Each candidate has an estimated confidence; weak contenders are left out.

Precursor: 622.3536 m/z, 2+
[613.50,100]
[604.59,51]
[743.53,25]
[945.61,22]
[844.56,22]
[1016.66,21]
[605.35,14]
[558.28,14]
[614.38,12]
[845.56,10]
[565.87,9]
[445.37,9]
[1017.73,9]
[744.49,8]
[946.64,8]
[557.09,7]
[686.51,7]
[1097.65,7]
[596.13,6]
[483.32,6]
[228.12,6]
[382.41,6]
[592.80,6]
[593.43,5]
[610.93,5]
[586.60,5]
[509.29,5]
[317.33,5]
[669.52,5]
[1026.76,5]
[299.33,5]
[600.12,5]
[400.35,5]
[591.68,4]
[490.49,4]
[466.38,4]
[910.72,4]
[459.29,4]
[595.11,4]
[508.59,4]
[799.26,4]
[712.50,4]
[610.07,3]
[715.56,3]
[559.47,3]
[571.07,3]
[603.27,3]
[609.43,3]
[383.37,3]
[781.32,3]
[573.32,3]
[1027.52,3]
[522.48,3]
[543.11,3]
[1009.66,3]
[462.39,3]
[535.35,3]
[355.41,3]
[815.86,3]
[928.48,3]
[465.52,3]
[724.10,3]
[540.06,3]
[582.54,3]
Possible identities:
- INATTGQIQVAK (99%)
Mods: none
Theoretical neutral mass: 1242.6932 Da
Intensity explained: 55%
Bond coverage: 10 of 11
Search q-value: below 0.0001
Residues whose order the peaks leave open: Q7-I8
Peak labels:
228.12 → b2
317.33 → y3
400.35 → b4
445.37 → y4
483.32 → b5-H2O
558.28 → b6
559.47 → b6 M+1
565.87 → y11(2+)
613.50 → precursor-H2O(2+)
743.53 → y7
744.49 → y7 M+1
844.56 → y8
845.56 → y8 M+1
945.61 → y9
946.64 → y9 M+1
1009.66 → b10-NH3
1016.66 → y10
1017.73 → y10 M+1
1026.76 → b10
1097.65 → b11

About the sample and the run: Species in the dataset: Bathymodiolus thermophilus and Bathymodiolus azoricus. Sample conditions: material: gill tissue. The digestion used trypsin. The fragment scans are low resolution (about ±0.5 m/z).